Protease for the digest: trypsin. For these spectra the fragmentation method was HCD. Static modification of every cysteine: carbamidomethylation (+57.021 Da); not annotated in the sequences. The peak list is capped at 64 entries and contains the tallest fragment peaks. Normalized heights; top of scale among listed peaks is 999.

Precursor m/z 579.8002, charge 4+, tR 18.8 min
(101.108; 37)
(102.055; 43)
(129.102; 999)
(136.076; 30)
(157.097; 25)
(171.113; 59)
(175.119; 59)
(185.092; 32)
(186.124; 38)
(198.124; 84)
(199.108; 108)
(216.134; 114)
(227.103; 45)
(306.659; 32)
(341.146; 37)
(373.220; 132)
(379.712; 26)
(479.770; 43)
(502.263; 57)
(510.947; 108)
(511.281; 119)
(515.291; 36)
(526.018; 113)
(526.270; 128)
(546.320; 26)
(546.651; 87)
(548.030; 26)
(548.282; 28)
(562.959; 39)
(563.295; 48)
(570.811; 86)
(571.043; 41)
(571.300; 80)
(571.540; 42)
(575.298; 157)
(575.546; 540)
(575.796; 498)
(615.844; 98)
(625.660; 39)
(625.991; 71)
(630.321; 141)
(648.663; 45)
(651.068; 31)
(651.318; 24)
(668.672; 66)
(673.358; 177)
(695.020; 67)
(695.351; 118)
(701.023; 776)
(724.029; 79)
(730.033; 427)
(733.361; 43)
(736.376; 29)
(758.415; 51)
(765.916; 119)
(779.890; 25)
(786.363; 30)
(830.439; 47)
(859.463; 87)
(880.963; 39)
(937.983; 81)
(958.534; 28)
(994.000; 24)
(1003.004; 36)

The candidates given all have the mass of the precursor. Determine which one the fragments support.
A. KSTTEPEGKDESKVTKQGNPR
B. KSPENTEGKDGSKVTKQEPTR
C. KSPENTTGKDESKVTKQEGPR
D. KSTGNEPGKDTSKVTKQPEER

B

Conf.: secure, 99%
Assigned peaks:
101.108 → a1
102.055 → immonium E
157.097 → b3++
175.119 → y1
185.092 → internal SP
186.124 → internal GK
198.124 → b2-H2O
199.108 → b2-NH3
216.134 → b2
227.103 → internal PE
306.659 → y5-H2O++
341.146 → internal PEN
373.220 → y3
379.712 → y6++
479.770 → y8++
502.263 → y4
510.947 → y14+++
511.281 → y14+++ isotope
526.018 → y19++++
526.270 → y19++++ isotope
562.959 → b16+++
563.295 → b16+++ isotope
575.298 → parent-H2O++++
575.546 → parent-NH3++++
575.796 → parent-NH3++++ isotope
615.844 → y11++
625.660 → y17+++
625.991 → y17+++ isotope
630.321 → y5
648.663 → b18+++
668.672 → y18+++
673.358 → y12++
701.023 → y19+++
730.033 → y20+++
758.415 → y6
765.916 → y14++
779.890 → b15++
786.363 → b7
830.439 → y15++
859.463 → y7
880.963 → y16++
937.983 → y17++
958.534 → y8
994.000 → y18-NH3++